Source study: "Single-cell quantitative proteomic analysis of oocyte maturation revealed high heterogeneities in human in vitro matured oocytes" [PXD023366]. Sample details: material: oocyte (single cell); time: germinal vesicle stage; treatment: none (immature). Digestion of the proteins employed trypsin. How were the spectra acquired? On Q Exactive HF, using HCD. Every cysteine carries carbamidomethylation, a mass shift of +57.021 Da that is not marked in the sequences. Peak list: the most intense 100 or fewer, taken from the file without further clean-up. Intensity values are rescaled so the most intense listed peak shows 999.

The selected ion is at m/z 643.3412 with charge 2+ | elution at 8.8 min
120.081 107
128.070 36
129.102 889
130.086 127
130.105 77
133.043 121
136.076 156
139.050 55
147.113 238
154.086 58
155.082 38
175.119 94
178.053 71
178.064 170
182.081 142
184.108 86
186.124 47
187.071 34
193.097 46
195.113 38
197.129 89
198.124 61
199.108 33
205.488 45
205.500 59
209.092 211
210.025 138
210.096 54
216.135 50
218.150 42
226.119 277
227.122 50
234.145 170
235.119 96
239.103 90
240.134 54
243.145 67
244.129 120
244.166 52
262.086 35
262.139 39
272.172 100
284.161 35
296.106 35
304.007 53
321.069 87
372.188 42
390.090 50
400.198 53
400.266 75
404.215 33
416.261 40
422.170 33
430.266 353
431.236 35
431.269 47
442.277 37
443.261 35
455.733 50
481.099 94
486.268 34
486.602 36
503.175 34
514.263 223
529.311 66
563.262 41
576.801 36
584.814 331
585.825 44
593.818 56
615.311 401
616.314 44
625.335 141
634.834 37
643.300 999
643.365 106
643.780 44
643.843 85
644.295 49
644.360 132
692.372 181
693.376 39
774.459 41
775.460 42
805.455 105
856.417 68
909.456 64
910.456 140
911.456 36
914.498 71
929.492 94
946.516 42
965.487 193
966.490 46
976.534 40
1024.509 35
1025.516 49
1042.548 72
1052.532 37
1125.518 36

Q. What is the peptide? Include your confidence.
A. DKQEQNIPVSK
ID confidence: firm, 99%

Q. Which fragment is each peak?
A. 129.102 -> y1-H2O, 130.086 -> y1-NH3, 130.105 -> y1-H2O iso1, 147.113 -> y1, 216.135 -> a2, 226.119 -> b2-H2O, 227.122 -> b2-H2O iso1, 234.145 -> y2, 244.129 -> b2, 284.161 -> int PVS, 372.188 -> b3, 430.266 -> y4, 431.269 -> y4 iso1, 514.263 -> int KQEQ, 585.825 -> y10²⁺, 634.834 -> precursor-NH3²⁺, 856.417 -> b7, 914.498 -> y8, 1042.548 -> y9, 1052.532 -> b9

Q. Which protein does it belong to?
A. Ovochymase-1 (OVCH1, Q7RTY7), residues 113 to 123.